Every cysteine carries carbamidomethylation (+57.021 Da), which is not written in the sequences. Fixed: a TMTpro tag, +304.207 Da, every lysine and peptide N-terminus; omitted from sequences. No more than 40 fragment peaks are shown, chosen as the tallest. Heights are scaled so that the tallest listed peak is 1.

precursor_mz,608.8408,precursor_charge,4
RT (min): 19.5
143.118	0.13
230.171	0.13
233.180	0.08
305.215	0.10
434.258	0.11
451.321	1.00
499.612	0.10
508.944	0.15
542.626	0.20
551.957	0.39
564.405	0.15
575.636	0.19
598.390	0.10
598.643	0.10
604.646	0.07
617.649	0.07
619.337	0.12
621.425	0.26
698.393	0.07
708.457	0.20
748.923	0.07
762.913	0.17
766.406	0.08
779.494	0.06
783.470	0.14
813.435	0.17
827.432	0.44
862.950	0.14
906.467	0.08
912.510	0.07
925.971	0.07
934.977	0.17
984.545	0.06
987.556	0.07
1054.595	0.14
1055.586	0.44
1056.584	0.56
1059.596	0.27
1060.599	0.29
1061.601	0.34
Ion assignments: 451.32 is y1; 564.41 is y2; 621.43 is y3; 708.46 is y4; 779.49 is y5; 698.39 is b6^2; 762.91 is b7^2; 508.94 is b7^3; 827.43 is b8^2; 551.96 is b8^3; 862.95 is b9^2; 575.64 is b9^3; 906.47 is b10^2; 604.65 is b10^3; 934.98 is b11^2; 925.97 is b11-H2O^2; 305.22 is cleaved tag
First choice: KRDEEEEEASGLK, 99%
Modifications: only the fixed ones; Formula: C85[13C]21H177N21[15N]6O36; Error: -1.4 ppm; Intensity explained: 49%; Source protein: N-alpha-acetyltransferase 16, NatA auxiliary subunit (NAA16, Q6N069); Position in protein: 627-639; Organism: Homo sapiens; Neutral mass: 2431.334 Da

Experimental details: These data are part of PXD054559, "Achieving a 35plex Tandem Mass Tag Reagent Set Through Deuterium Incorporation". The sample was prepared from Homo sapiens. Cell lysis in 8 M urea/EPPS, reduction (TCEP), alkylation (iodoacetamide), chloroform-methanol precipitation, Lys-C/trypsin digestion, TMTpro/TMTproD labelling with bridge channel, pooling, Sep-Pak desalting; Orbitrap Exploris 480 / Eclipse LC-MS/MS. Experimental condition: material: cells. enzyme=trypsin. Fragmentation used: HCD.